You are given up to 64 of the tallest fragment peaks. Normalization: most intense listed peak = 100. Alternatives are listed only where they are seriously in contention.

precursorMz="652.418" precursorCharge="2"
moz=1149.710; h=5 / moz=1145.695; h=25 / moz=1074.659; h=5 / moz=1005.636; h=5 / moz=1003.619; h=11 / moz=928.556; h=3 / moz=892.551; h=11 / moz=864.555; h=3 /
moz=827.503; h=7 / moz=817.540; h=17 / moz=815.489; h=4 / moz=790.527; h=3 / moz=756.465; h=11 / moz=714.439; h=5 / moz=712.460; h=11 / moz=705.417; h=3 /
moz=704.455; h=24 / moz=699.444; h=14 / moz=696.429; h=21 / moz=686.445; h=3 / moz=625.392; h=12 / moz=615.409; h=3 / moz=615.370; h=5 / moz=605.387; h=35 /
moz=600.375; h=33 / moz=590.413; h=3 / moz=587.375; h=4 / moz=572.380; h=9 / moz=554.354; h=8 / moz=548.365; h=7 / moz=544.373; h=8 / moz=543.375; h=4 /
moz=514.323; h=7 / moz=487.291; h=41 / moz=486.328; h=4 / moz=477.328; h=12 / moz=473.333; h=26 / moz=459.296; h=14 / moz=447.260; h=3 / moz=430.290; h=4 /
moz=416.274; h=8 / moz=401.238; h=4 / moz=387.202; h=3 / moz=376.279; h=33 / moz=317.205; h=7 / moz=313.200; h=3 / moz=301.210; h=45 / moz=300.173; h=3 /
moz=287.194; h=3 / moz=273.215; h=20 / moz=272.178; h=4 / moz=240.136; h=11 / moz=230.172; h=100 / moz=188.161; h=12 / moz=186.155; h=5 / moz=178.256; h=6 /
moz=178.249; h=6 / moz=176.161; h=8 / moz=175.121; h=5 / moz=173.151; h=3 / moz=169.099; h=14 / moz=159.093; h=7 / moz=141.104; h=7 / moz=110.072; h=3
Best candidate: (tmt)-AWLVGATK(tmt), near certain, 99%
PTMs: a TMT 6/10/11-plex tag on the N-terminus and a TMT 6/10/11-plex tag on K8; Formula: C56[13C]8H104N12[15N]2O14; Calculated mass: 1302.8066 Da; Matched intensity: 61%; Bond coverage: 7 of 7; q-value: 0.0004; Protein: Pyridoxamine 5'-phosphate oxidase-related FMN-binding (Dhaf_0013, B8FXX7); Measured neutral mass: 1302.821 Da; Order not shown by the fragments: none
Fragment annotation:
| m/z | ion |
|---|---|
| 376.279 | y1 |
| 477.328 | y2 |
| 548.365 | y3 |
| 605.387 | y4 |
| 704.455 | y5 |
| 817.540 | y6 |
| 1003.619 | y7 |
| 301.210 | b1 |
| 487.291 | b2 |
| 600.375 | b3 |
| 699.444 | b4 |
| 756.465 | b5 |
| 827.503 | b6 |
| 928.556 | b7 |
| 587.375 | y4-H2O |
| 686.445 | y5-H2O |
| 273.215 | a1 |
| 459.296 | a2 |
| 572.380 | a3 |
| 272.178 | internal WL-CO |
| 300.173 | internal WL |
| 159.093 | imm(W) |
| 230.172 | cleaved tag |
Likely interfering peptide: (tmt)-GNLTVTIK(tmt), charge 2, m/z 652.43; its peaks: b2 401.238, b3 514.323, y3 590.413, b4 615.370, b5 714.439, y5 790.527, b6 815.489

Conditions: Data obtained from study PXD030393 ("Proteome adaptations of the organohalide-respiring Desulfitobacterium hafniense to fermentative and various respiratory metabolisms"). The sample derives from Desulfitobacterium hafniense DCB-2. Experimental condition: strain: DCB-2; material: cells; extract: OFF-Gel peptide fraction; fraction: 12. For digestion, trypsin was used. Acquisition: HCD on Orbitrap Fusion Lumos.